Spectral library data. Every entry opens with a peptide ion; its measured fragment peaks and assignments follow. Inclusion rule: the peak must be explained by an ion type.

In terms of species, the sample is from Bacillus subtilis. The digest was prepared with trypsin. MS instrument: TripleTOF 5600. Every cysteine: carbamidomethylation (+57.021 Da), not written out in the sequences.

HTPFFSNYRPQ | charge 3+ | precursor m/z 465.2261
110.073 0.39 "Imm-H" | 120.079 1.00 "Imm-F" | 136.075 0.21 "Imm-Y" | 202.081 0.14 "internal SN" | 211.119 0.11 "a2" | 227.105 0.11 "y2-NH3" | 239.111 0.67 "b2" | 244.129 0.43 "y2" | 318.153 0.11 "b3-H2O" | 320.174 0.14 "internal YR" |
383.209 0.16 "y3-NH3" | 400.225 0.23 "y3" | 483.241 0.34 "b4" | 563.292 0.36 "y4" | 612.293 0.18 "b5-H2O" | 630.313 0.07 "b5" | 660.302 0.30 "y5-NH3" | 677.343 0.46 "y5" | 746.344 0.07 "y6-H2O" | 747.344 0.23 "y6-NH3" |
764.376 0.30 "y6" | 911.437 0.07 "y7"
Match probability: 0.99